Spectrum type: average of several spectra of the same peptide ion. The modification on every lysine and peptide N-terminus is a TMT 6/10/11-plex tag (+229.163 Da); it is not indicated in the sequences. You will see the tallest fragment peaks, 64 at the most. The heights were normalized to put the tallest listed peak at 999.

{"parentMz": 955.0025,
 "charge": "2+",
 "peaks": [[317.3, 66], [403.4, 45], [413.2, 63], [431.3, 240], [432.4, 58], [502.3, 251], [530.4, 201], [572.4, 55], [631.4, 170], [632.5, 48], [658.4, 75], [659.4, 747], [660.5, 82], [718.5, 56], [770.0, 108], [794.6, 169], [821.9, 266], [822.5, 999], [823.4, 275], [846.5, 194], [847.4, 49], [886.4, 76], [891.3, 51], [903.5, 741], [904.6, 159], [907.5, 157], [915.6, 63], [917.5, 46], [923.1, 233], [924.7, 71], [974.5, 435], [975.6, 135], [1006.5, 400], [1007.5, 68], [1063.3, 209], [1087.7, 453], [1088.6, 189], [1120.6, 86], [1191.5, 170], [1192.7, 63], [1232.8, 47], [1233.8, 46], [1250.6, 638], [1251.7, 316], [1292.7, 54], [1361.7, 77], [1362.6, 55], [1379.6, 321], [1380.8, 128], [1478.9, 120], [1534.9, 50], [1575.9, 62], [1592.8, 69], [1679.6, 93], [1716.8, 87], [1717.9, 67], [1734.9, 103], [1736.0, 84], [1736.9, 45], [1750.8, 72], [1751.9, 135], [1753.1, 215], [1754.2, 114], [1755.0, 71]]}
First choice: SNVEYIAGGATQNSIR
Estimated confidence: 99%
PTMs: only the fixed ones; Formula: C78[13C]4H134N23[15N]O28
Peak identities: 718.5 y6 | 846.5 y8 | 903.5 y9 | 974.5 y10 | 1087.7 y11 | 1250.6 y12 | 1379.6 y13 | 1478.9 y14 | 1592.8 y15 | 317.3 b1 | 431.3 b2 | 530.4 b3 | 659.4 b4 | 822.5 b5 | 1006.5 b7 | 1120.6 b9 | 1191.5 b10 | 1292.7 b11 | 1534.9 b13 | 1734.9 b15 | 886.4 y9-17 | 1232.8 y12-18 | 1361.7 y13-18 | 1575.9 y15-17 | 413.2 b2-18 | 917.5 b6-18 | 403.4 a2 | 502.3 a3 | 631.4 a4 | 794.6 a5 | 907.5 a6 | 432.4 b2 iso1 | 660.5 b4 iso1 | 823.4 b5 iso1 | 847.4 y8 iso1 | 904.6 y9 iso1 | 975.6 y10 iso1 | 1007.5 b7 iso1 | 1088.6 y11 iso1 | 1251.7 y12 iso1 | 1380.8 y13 iso1 | 1736.0 b15 iso1

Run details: Organism of origin: Zea mays. Fragmentation method: CID. The fragment scans are low resolution (about ±0.5 m/z).